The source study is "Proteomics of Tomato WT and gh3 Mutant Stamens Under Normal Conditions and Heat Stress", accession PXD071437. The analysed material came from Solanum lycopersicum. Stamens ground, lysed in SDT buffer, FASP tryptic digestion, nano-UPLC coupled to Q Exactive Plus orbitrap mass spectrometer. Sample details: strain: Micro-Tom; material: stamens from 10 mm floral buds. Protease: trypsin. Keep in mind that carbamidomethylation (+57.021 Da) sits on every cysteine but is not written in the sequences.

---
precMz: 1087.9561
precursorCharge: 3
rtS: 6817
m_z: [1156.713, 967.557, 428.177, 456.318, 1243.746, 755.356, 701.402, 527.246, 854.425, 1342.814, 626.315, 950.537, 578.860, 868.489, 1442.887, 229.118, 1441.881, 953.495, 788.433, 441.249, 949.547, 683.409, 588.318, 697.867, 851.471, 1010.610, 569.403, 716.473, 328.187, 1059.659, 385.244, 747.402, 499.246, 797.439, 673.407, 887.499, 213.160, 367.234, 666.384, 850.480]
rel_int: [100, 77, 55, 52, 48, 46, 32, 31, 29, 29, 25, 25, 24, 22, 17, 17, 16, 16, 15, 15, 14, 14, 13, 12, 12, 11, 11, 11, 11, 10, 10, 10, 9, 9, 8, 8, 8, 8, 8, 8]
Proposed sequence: IVATLNAGQVPSQDVVEVVVSPPFVFLPLVK
Match confidence: strong
Lower-ranked matches: none
Modified residues: none
Elemental formula: C154H249N35O42
Precursor mass error: +1.2 ppm
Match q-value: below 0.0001
Protein match: Triosephosphate isomerase, cytosolic (LOC101260332, A0A3Q7FZI5)
Position in protein: 23-53
Neutral mass: 3260.846 Da
Residues the ladder does not order: I1-V2, A3-T4, L5-A7, G8-Q9, P11-V18, P23-V25, P28-K31
Fragment matches: 213.160 is b2; 229.118 is int VE; 328.187 is int VVE; 367.234 is b4-H2O; 385.244 is b4; 428.177 is int PSQD; 441.249 is int PPFV; 456.318 is y4; 527.246 is int PSQDV; 569.403 is y5; 578.860 is y10(2+); 588.318 is int PPFVF; 626.315 is int PSQDVV; 666.384 is b7-NH3; 683.409 is b7; 701.402 is int PPFVFL; 716.473 is y6; 850.480 is b9-H2O; 868.489 is b9; 949.547 is b10-H2O; 950.537 is b10-NH3; 967.557 is b10; 1059.659 is y9; 1156.713 is y10; 1243.746 is y11; 1342.814 is y12; 1441.881 is y13; 1442.887 is y13 M+1